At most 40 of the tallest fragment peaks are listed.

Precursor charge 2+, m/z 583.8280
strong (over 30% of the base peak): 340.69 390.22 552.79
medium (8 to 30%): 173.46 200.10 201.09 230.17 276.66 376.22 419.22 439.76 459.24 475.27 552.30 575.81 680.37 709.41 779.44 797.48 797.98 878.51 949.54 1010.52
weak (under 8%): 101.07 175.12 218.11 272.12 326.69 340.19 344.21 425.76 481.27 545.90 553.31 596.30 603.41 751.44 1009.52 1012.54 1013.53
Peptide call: (tmt)-NHAQVVAQA
Reliability: 99%
Could also be: nothing close
Modifications: a TMT 6/10/11-plex tag on the N-terminus | Molecular formula: C47[13C]4H84N15[15N]O15 | Theoretical neutral mass: 1165.6407 Da | Protein's organism: Homo sapiens | Termini: one end was not made by the enzyme | Stretches of unproven order: A3-Q4, Q8-A9
Fragment matches: b4++ at 340.69, b5++ at 390.22, b4 at 680.37, y2-H2O at 200.10, b6++ at 439.76, b5 at 779.44, b6 at 878.51, b7 at 949.54, y2-NH3 at 201.09, tag ion at 230.17, b7++ at 475.27, imm. Q at 101.07, b2 at 481.27, y2 at 218.11, a5 at 751.44, y3-NH3 at 272.12, b1 at 344.21

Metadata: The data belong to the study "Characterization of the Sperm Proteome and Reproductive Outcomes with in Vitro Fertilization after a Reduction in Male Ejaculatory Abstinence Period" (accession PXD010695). Origin (species): Homo sapiens. Sample details: material: sperm from semen; clinical group: normal. The proteins underwent trypsin digestion. The spectra come from Orbitrap Fusion, and fragmentation was by HCD.